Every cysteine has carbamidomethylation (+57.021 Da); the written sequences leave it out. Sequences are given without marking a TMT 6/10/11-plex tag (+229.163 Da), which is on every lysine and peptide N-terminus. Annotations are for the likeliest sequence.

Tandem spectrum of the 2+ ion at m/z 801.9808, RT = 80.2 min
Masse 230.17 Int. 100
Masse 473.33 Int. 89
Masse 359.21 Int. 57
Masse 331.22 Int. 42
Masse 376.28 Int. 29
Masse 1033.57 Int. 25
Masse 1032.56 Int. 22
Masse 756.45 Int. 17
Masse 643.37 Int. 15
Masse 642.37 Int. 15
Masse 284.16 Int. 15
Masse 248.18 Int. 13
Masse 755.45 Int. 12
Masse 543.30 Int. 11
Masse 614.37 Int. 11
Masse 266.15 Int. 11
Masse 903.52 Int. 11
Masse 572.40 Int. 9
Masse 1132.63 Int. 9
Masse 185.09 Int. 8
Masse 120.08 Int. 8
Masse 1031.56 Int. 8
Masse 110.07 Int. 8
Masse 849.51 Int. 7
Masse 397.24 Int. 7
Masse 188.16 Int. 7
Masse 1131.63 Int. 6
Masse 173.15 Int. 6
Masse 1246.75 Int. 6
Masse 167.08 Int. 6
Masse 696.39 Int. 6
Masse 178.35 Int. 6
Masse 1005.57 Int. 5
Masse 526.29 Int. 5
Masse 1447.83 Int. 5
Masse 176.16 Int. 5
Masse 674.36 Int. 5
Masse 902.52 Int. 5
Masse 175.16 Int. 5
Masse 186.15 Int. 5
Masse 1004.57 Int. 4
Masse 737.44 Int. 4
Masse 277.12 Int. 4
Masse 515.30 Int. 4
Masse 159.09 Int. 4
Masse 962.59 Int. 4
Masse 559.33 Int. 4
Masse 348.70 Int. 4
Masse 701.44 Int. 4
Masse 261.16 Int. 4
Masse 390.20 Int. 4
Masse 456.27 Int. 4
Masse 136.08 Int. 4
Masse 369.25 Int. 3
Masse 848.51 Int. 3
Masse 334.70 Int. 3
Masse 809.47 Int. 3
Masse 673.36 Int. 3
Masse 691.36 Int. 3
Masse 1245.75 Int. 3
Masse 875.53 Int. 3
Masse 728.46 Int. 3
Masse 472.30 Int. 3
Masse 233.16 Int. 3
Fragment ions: 376.28 is y1 +K, 473.33 is y2 +P, 572.40 is y3 +V, 701.44 is y4 +E, 848.51 is y5 +F, 359.21 is b1 +E, 456.27 is b2 +P, 543.30 is b3 +S, 642.37 is b4 +V, 755.45 is b5 +L, 902.52 is b6 +F, 1031.56 is b7 +E, 472.30 is y6-H2O++, 737.44 is b5-H2O, 331.22 is a1, 515.30 is a3, 614.37 is a4, 167.08 is int. PS-H2O, 185.09 is int. PS, 233.16 is int. LF-CO, 261.16 is int. LF, 266.15 is int. PSV-H2O, 277.12 is int. FE, 284.16 is int. PSV, 390.20 is int. LFE, 397.24 is int. PSVL, 673.36 is int. PSVLFE, 120.08 is F immonium, 230.17 is tag ion
Hits: {"EPSVLFEVPK": "99%"}
Calculated monoisotopic mass: 1601.9434 Da | Bond coverage: 9 of 9 | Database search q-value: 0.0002 | From protein: Synaptotagmin-like protein 4 (SYTL4, Q96C24) | Position in protein: 178-187 | Neutral mass: 1601.947 Da | Order taken from the database: none

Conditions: The study covers Homo sapiens and Mus musculus. Sample details: material: patient-derived xenograft tumor; clinical group: ER-positive breast cancer; fraction: 05. Proteins were digested with trypsin. How were the spectra acquired? On LTQ Orbitrap, using HCD.